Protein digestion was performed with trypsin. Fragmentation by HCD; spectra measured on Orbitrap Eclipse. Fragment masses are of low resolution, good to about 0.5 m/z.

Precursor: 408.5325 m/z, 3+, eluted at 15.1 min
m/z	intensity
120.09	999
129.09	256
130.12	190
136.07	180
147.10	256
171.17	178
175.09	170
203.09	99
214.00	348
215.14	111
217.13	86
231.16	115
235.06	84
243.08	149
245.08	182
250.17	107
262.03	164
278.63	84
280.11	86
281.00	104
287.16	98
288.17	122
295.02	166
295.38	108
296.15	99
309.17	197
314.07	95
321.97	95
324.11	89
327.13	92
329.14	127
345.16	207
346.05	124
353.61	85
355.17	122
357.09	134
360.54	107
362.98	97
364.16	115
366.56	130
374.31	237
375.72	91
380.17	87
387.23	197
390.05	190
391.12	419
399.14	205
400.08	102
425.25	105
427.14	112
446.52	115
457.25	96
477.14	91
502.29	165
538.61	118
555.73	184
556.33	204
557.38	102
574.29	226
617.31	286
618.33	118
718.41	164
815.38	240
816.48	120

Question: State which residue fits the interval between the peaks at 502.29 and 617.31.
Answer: Peak-to-peak difference 115.02; matches aspartate (D), residue mass 115.03.

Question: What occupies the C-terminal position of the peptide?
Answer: K (lysine).

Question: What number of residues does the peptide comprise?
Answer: A total of 10 residues.

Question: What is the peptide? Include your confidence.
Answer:
* FM[Oxidation]NPTDQARK (prob. 99%)

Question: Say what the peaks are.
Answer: [(120.09, "F immonium"), (129.09, "y1-H2O"), (147.10, "y1"), (309.17, "y5 2+"), (374.31, "y3"), (391.12, "b3-H2O"), (502.29, "y4"), (617.31, "y5"), (618.33, "y5 isotope"), (718.41, "y6"), (815.38, "y7"), (816.48, "y7 isotope")]

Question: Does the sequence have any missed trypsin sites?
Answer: Missed cleavage count: 1; located after R9.

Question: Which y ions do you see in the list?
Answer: y1, y3, y4, y5, y6 and y7.

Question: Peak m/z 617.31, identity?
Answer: The peak at m/z 617.31 is the ion y5, which here means the last 5 residues (DQARK), charge 1+.